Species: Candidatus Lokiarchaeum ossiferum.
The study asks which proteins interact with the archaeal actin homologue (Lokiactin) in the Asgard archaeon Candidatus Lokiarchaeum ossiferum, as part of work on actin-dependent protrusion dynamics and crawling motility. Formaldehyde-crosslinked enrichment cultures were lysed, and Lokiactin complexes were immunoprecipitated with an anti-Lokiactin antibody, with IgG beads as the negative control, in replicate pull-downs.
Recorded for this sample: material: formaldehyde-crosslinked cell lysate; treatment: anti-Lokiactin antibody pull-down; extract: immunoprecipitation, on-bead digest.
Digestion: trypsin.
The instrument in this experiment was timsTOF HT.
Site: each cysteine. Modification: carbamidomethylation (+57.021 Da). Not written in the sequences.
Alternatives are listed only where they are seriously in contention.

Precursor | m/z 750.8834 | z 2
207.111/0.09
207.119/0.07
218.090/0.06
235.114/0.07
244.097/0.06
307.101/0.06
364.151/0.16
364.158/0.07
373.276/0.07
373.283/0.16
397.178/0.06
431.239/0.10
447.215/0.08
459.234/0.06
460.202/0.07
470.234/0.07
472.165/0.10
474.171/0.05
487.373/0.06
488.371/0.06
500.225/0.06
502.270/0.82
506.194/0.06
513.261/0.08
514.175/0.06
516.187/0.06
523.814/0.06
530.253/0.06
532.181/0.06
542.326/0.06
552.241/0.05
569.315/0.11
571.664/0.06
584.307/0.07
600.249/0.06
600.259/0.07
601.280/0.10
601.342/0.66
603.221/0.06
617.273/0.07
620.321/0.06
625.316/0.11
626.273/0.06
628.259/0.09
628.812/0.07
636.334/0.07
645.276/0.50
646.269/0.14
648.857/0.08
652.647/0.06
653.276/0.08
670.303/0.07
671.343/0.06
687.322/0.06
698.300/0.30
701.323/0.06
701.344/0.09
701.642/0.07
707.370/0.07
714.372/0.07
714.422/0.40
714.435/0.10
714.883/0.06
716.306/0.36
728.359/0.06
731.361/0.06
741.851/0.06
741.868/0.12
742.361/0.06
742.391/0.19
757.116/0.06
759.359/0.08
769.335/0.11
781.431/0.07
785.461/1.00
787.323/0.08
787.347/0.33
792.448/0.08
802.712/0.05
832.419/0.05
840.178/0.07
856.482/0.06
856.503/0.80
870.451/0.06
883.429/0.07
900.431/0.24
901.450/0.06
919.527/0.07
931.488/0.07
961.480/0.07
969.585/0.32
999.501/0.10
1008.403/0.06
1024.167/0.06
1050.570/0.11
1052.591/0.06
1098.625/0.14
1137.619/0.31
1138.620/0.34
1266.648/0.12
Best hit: SFESGDTYQIILK
ID confidence: 0.90
Not ruled out: nothing close
Mods: none; Monoisotopic mass: 1499.7508 Da; Precursor error: +1.0 ppm; Explained intensity: 11%; Backbone bonds with an ion: 4 of 12; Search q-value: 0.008; Neutral mass: 1499.752 Da
What each peak is: 1138.620 -> y10+i, 1137.619 -> y10, 364.151 -> b3, 373.283 -> y3, 1266.648 -> y11, 625.316 -> y11-NH3(2+), 569.315 -> y10(2+), 207.111 -> a2, 707.370 -> y12(2+)